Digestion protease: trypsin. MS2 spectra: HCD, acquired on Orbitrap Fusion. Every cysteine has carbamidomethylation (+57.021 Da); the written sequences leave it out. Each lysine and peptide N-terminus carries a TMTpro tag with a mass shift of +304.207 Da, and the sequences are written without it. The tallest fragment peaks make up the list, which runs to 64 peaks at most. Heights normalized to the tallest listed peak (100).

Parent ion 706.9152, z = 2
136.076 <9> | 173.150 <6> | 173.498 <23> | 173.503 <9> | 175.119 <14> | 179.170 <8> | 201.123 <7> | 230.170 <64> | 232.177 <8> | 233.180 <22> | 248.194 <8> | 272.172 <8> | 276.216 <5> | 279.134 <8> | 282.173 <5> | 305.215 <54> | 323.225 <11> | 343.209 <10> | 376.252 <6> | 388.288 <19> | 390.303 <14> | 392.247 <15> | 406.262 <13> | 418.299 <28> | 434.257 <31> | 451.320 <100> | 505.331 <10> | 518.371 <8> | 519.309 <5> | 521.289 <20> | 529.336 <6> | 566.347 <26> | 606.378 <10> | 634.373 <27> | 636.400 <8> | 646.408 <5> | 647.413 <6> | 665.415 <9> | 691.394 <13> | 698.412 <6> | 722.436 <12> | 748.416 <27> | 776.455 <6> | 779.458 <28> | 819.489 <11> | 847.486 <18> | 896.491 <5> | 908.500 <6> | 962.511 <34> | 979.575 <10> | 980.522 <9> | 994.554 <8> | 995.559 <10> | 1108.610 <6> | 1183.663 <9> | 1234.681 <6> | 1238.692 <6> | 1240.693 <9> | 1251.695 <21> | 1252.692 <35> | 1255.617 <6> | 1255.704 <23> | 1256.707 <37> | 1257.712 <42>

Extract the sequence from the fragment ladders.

The precursor ion at m/z 706.9152 carries charge 2+, so its neutral mass is 1411.816 Da.

y series, read from the C-terminus, beginning at water plus a proton (19.018):
y1 451.320: +432.302 = K(+304.21)
y2 566.347: +115.027 = D
y3 665.415: +99.068 = V
y4 722.436: +57.021 = G
y5 779.458: +57.022 = G
y7 979.575: +200.117 = a gap that could be L/I + S, or T + V
Step from the last y ion to MH+: 433.25 = E with the terminal +304.21

Take a proton (1.007) as the start and read the b series from the N-terminus:
b1 434.257: +433.250 = E with the terminal +304.21
b2 521.289: +87.032 = S
b3 634.373: +113.084 = L/I
b4 691.394: +57.021 = G
b5 748.416: +57.022 = G
b6 847.486: +99.070 = V
b7 962.511: +115.025 = D
Mass difference, last b ion to MH+ minus H2O: 432.30 = K(+304.21)

Peptide match ESLGGVDK; calc. mass 1411.817 Da. The masses do not tell L from I, so that choice is not read from the ladders.

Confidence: secure
Annotation:
ion	m/z
y1	451.32
intact tag	305.22
b7	962.51
b1	434.26
y5	779.46
b5	748.42
b3	634.37
y2	566.35
b2	521.29
b6	847.49
a1	406.26
b4	691.39
y4	722.44
a6	819.49
a3	606.38
y7	979.58
y3	665.42